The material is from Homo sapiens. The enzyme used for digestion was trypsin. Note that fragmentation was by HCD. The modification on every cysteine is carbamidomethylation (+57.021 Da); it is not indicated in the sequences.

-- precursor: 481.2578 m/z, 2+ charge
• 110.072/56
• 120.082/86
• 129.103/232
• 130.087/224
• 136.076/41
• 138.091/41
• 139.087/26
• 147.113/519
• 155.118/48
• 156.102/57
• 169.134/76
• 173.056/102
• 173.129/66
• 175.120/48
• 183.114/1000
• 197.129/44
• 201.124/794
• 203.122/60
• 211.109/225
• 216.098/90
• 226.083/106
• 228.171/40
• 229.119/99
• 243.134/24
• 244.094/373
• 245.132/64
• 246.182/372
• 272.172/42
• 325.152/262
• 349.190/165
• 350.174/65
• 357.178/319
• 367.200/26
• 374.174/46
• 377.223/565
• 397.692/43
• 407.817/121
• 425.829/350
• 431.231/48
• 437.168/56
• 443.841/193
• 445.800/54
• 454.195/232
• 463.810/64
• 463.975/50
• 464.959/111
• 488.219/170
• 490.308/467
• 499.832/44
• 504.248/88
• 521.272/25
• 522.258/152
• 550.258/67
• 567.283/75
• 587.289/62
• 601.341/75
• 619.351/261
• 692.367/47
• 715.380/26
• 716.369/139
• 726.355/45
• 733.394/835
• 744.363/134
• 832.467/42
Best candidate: EVNEIMVK
Estimated probability: 99%
Calculated monoisotopic mass: 960.4950 Da
Share of listed intensity explained: 64%
Precursor neutral mass: 960.501 Da
Order taken from the database: none
Peak identities: 147.113 y1 | 246.182 y2 | 377.223 y3 | 490.308 y4 | 619.351 y5 | 733.394 y6 | 367.200 y6++ | 832.467 y7 | 229.119 b2 | 129.103 y1-H2O | 130.087 y1-NH3 | 228.171 y2-H2O | 601.341 y5-H2O | 715.380 y6-H2O | 716.369 y6-NH3 | 211.109 b2-H2O | 325.152 b3-H2O | 454.195 b4-H2O | 567.283 b5-H2O | 201.124 a2 | 216.098 int. NE-CO | 226.083 int. NE-H2O | 243.134 int. EI | 244.094 int. NE | 245.132 int. IM | 357.178 int. NEI | 374.174 int. EIM | 488.219 int. NEIM